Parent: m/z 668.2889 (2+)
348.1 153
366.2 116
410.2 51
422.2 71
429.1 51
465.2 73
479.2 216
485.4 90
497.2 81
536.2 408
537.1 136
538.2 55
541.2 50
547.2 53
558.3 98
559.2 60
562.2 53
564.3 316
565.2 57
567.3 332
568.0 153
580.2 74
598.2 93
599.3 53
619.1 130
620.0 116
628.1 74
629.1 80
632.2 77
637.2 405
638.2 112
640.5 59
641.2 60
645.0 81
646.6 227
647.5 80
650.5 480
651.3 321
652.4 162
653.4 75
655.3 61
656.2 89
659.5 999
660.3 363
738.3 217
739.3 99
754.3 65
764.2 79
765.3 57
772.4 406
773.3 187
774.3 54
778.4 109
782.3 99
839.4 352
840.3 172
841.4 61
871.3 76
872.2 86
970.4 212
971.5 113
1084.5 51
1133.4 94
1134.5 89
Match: TTYMTTTGGC(cam)SR (confidence 0.99)
Modifications: carbamidomethylation on C10
Chemical formula: C52H86N16O21S2
Precursor mass error: +2.8 ppm
Explained intensity: 48%
Cleavages seen: 7 of 11
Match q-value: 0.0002
Annotation: y3 = 422.2 | y5 = 536.2 | y6 = 637.2 | y7 = 738.3 | y8 = 839.4 | y9 = 970.4 | y10 = 1133.4 | y10^2+ = 567.3 | b3 = 366.2 | b4 = 497.2 | b5 = 598.2 | y10-H2O^2+ = 558.3 | b3-H2O = 348.1 | b5-H2O = 580.2 | b7-H2O = 782.3 | y4 or b4-H2O = 479.2 | parent-H2O^2+ = 659.5 | y5 iso1 = 537.1 | y6 iso1 = 638.2 | y7 iso1 = 739.3 | y8 iso1 = 840.3 | y9 iso1 = 971.5

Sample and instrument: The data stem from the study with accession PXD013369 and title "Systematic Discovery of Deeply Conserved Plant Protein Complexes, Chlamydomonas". In terms of species, the sample is from Chlamydomonas reinhardtii. Sample details: run type: fraction series; strain: UTEX 2337 (cell wall-less); material: whole cells; extract: nuclear extract (CelLytic PN kit); method: size exclusion fractionation (BioSep-SEC-s4000), Orbitrap Fusion; fraction: 14. Proteolytic enzyme: trypsin. Low-resolution MS/MS; allow 0.5 m/z on fragment masses.